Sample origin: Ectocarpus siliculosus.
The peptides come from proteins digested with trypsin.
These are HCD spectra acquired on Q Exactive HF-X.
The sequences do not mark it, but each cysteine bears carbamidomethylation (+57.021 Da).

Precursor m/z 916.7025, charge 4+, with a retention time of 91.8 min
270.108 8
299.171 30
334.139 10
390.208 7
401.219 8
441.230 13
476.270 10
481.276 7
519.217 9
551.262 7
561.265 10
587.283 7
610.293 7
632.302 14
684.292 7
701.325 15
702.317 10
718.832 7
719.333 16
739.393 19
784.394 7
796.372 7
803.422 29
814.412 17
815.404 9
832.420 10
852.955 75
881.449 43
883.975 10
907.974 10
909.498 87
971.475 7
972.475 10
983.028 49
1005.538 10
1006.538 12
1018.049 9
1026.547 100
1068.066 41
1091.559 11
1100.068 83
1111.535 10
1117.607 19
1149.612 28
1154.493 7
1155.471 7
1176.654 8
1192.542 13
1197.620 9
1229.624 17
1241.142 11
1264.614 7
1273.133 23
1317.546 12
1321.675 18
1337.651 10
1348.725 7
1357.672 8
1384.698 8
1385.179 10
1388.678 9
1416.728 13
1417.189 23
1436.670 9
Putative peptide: INAFDASIGTESCVM[+15.9949]SFIVQRPITEPGFYLER [almost certain, 99%]
Mods: oxidation on M15 | Precursor error: +1.6 ppm | Intensity explained: 68% | Backbone bonds with an ion: 19 of 31 | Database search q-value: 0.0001 | Source protein: Ribulose bisphosphate carboxylase small subunit (rbcS, P24395) | Organism: Ectocarpus siliculosus | Order not fixed by the main ion series: I1-A3, F4-D5, G9-T10, C13-V14, P22-I23, T24-E25, G27-R32
Marked peaks:
y6 784.394
y7 +P 881.449
y7++ 441.230
y9 +TE 1111.535
y11 +PI 1321.675
y12++ +R 739.393
y13++ +Q 803.422
y14++ +V 852.955
y15++ +I 909.498
y16++ +F 983.028
y17++ +S 1026.547
y18++ +M[+15.9949] 1100.068
y20++ +CV 1229.624
y21++ +S 1273.133
y22++ +E 1337.651
b3 +INA 299.171
b5 +FD 561.265
b6 +A 632.302
b7 +S 719.333
b8 +I 832.420
y18-CH4SO++ 1068.066
y18-NH3++ 1091.559
y20-CH4SO++ 1197.620
y21-NH3++ 1264.614
b7-H2O 701.325
b8-H2O 814.412
b10-H2O 972.475
internal-AFD 334.139